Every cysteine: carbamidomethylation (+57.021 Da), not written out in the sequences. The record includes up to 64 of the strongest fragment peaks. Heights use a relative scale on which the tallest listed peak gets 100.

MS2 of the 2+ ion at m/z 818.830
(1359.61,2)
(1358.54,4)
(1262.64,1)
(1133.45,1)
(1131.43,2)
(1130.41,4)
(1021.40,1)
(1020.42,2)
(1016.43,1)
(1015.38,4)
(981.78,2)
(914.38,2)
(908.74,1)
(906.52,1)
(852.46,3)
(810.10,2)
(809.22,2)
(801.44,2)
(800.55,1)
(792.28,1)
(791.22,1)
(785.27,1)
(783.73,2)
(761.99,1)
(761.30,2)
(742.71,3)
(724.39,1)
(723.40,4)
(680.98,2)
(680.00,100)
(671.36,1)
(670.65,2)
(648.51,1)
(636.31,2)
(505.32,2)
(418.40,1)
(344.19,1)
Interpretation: DYPMDYESMSAAEK [firm]
PTMs: none; Formula: C69H101N15O27S2; Intensity explained: 77%; Backbone bonds with an ion: 7 of 13; Observed mass: 1635.645 Da; Order not shown by the fragments: D1-Y2, P3-M4, S10-K14
Explained peaks:
(1359.61,2) y12+i
(1358.54,4) y12
(1262.64,1) none
(1133.45,1) none
(1131.43,2) y10+i
(1130.41,4) y10
(1021.40,1) none
(1020.42,2) none
(1016.43,1) y9+i
(1015.38,4) y9
(981.78,2) none
(914.38,2) none
(908.74,1) none
(906.52,1) none
(852.46,3) y8
(810.10,2) none
(809.22,2) none
(801.44,2) none
(800.55,1) none
(792.28,1) none
(791.22,1) none
(785.27,1) none
(783.73,2) none
(761.99,1) none
(761.30,2) none
(742.71,3) none
(724.39,1) y7+i
(723.40,4) y7
(680.98,2) none
(680.00,100) y12^2
(671.36,1) none
(670.65,2) none
(648.51,1) none
(636.31,2) y6
(505.32,2) y5
(418.40,1) none
(344.19,1) none

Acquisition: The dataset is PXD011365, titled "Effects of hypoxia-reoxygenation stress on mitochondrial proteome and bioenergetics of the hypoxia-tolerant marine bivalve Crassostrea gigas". This one is from Magallana gigas. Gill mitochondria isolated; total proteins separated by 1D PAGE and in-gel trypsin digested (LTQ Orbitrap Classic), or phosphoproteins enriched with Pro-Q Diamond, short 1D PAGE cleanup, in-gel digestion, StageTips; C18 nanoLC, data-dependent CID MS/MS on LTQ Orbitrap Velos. Experimental condition: material: gill mitochondria; extract: phosphoprotein-enriched mitochondrial proteins. The digestion used trypsin. The fragment scans are low resolution (about ±0.5 m/z).